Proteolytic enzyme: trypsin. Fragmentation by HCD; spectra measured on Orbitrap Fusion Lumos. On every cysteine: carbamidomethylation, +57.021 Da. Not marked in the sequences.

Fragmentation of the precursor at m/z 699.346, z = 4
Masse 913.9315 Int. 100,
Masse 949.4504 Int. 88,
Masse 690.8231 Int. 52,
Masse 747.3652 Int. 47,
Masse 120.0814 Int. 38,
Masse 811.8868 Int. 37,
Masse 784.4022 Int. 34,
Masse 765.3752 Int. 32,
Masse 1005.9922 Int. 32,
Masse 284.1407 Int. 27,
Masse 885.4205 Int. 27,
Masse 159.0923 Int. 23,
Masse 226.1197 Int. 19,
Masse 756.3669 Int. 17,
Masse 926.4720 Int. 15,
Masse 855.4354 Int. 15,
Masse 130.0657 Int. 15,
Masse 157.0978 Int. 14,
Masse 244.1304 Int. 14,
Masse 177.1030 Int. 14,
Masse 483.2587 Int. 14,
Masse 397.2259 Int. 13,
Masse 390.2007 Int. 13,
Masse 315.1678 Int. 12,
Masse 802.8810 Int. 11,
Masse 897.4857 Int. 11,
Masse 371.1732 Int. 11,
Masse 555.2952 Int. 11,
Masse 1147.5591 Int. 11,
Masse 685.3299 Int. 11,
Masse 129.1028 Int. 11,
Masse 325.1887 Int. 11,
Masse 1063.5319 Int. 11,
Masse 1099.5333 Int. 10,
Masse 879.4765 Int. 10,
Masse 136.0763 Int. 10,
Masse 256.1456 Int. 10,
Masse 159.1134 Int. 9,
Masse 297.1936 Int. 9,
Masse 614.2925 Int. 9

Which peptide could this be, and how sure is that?
VGSVASPWLAGFELGEMHAVAASHGEGK
Confidence in the match: very strong
Could also be: none in contention

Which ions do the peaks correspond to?
120.0814 imm(F), 129.1028 a2, 157.0978 b2, 159.0923 imm(W), 226.1197 b3-H2O, 244.1304 b3, 256.1456 int(PW-CO), 284.1407 int(PW), 315.1678 y3-H2O, 325.1887 b4-H2O, 371.1732 int(SPW), 390.2007 y4, 397.2259 int(PWL), 483.2587 b6-H2O, 614.2925 y6, 685.3299 y7, 690.8231 y14^2+, 747.3652 y15^2+, 756.3669 y8, 765.3752 y22^3+, 784.4022 b8, 802.8810 y16-H2O^2+, 811.8868 y16^2+, 855.4354 y9, 879.4765 b9-H2O, 885.4205 y17^2+, 897.4857 b9, 913.9315 y18^2+, 926.4720 y10, 949.4504 y19^2+, 1005.9922 y20^2+, 1063.5319 y11, 1147.5591 y22^2+

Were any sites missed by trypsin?
Zero missed sites.

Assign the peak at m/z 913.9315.
m/z 913.9315 is identified as y18^2+, representing the last 18 residues (GFELGEMHAVAASHGEGK), charge 2+.

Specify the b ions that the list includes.
b2, b3, b8 and b9.